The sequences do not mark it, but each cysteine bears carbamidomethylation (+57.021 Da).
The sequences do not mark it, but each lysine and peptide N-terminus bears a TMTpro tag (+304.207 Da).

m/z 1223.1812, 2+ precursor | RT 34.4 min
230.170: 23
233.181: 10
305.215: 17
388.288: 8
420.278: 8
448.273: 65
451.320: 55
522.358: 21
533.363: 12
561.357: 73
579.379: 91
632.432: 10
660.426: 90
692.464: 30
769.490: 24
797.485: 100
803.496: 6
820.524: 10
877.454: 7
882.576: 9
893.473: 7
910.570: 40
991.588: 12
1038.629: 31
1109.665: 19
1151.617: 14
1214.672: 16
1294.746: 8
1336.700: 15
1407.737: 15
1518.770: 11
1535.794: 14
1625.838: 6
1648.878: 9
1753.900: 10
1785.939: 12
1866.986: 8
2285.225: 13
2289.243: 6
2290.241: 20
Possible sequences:
1. E[+14.0157]IVHIQAGQCGNQIGAK: low, 45%
2. E[+14.0157]IVHLQAGQCGNQIGAK: low, 45%
What each peak is (top candidate):
whole tag 305.215
a1 420.278
b1 448.273
y1 451.320
y2 522.358
a2 533.363
b2 561.357
y3 579.379
a3 632.432
b3 660.426
y4 692.464
a4 769.490
b4 797.485
y5-17 803.496
y5 820.524
b13(2+) 877.454
a5 882.576
y14(2+) 893.473
b5 910.570
y7 991.588
b6 1038.629
b7 1109.665
y8 1151.617
precursor-17(2+) 1214.672
b9 1294.746
y10 1336.700
y11 1407.737
y12-17 1518.770
y12 1535.794
b12 1625.838
y13 1648.878
b13 1753.900
y14 1785.939
b14 1866.986

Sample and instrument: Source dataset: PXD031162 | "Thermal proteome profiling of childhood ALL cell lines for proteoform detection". The specimen is from Homo sapiens. Digestion was done with trypsin. Spectra were recorded on Q Exactive HF using HCD fragmentation.